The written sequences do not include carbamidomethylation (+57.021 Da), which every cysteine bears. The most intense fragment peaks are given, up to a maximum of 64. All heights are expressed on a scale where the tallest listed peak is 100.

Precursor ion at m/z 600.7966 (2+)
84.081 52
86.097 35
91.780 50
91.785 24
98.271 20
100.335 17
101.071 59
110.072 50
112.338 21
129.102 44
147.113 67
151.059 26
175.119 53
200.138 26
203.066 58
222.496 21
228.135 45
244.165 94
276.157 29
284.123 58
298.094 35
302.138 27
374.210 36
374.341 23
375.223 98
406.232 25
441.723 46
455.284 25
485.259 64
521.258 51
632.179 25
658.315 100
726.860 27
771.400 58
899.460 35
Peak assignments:
y1: 147.113
y4: 406.232
y5: 521.258
y6: 658.315
y7: 771.400
y8: 899.460
b2: 203.066
b3: 302.138
y1-18: 129.102
y8-17^2: 441.723
b3-18: 284.123
int(VQ-28): 200.138
int(VQ): 228.135
immonium K-17: 84.081
immonium L/I: 86.097
immonium Q: 101.071
immonium H: 110.072
First choice: DSVQIHDTTGK
Conf.: confident, 99%
Modified residues: none; Formula: C49H81N15O20; Precursor mass error: +0.3 ppm; Matched intensity: 55%; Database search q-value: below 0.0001; Source protein: Fibrinogen gamma chain (Fgg, Q8VCM7); Taxon: Mus musculus; Neutral mass: 1199.579 Da

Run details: Sampled organism(s): Mus musculus. Conditions of this sample: material: retina; genotype: wild type; health: healthy; time: postnatal day 38; setting: dark rearing to postnatal day 28, then cyclic light rearing for 9 days; sex: male. The digest was prepared with trypsin. How were the spectra acquired? On Q Exactive, using HCD.